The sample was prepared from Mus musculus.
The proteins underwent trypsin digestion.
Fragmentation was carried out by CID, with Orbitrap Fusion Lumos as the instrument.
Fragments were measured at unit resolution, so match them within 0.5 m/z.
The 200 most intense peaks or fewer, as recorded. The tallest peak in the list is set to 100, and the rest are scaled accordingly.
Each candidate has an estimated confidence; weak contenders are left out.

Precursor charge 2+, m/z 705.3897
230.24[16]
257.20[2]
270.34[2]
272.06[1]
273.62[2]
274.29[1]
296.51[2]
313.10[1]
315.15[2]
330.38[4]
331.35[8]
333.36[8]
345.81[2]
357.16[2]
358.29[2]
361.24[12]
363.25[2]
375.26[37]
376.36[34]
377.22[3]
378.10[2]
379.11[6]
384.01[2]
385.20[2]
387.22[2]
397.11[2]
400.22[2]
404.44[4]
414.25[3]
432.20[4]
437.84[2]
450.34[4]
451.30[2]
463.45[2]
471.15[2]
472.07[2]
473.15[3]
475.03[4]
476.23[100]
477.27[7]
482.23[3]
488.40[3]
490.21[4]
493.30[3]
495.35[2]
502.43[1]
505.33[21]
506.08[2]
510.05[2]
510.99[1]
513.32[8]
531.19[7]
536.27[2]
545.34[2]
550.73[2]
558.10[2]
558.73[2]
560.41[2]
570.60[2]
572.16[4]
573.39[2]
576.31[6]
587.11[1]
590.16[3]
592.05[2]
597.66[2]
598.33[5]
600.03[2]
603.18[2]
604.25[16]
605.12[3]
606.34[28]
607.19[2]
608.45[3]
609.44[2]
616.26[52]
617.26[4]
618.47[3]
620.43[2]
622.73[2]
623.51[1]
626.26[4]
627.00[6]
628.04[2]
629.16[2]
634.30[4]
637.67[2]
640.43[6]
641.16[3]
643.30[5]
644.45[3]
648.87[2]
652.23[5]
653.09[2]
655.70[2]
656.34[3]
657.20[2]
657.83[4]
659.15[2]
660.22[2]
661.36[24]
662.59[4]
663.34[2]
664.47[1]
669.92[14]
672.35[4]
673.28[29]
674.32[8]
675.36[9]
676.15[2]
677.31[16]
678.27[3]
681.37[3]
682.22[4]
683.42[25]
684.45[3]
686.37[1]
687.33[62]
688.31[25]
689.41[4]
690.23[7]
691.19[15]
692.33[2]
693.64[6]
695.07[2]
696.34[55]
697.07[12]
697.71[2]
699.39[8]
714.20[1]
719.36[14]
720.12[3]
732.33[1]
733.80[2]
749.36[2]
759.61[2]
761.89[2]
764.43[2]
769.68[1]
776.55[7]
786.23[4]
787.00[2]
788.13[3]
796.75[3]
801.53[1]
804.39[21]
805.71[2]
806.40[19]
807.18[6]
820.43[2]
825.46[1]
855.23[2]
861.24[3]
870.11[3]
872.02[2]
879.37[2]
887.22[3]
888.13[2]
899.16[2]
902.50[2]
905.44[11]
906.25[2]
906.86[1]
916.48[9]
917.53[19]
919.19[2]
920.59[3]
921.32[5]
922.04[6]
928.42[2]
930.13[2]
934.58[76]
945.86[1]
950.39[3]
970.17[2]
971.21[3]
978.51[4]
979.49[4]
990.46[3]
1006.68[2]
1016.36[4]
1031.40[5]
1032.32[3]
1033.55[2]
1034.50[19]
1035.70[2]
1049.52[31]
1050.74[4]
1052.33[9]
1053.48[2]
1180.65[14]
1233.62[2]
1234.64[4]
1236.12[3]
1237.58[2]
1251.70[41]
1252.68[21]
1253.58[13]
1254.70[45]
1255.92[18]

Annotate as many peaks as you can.
b(1) (361.24), b(2) (476.23), b(2) M+1 (477.27), y(2) (505.33), a(3) (576.31), b(3) (604.25), b(3) M+1 (605.12), y(3) (606.34), y(3) M+1 (607.19), b(4)-H2O (673.28), b(4) (691.19), b(4) M+1 (692.33), precursor-H2O^2 (696.34), y(4) (719.36), b(5) (804.39), y(5) (806.40), b(6) (905.44), b(6) M+1 (906.25), y(6)-H2O (916.48), y(6)-NH3 (917.53), y(6) (934.58), b(7) (1034.50), b(7) M+1 (1035.70), y(7) (1049.52)

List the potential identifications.
(+229.16)-MDQSLTEK(+229.16)
Confidence in the match: firm, 99%

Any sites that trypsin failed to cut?
None were missed.

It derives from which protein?
Guanylate-binding protein 1 (Gbp1, Q01514), residues 476 to 483 (not unique: other genes encoding it, 1).

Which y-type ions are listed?
y2, y3, y4, y5, y6 and y7.

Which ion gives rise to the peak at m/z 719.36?
At m/z 719.36: y(4), corresponding to the last 4 residues (LTEK), charge 1+.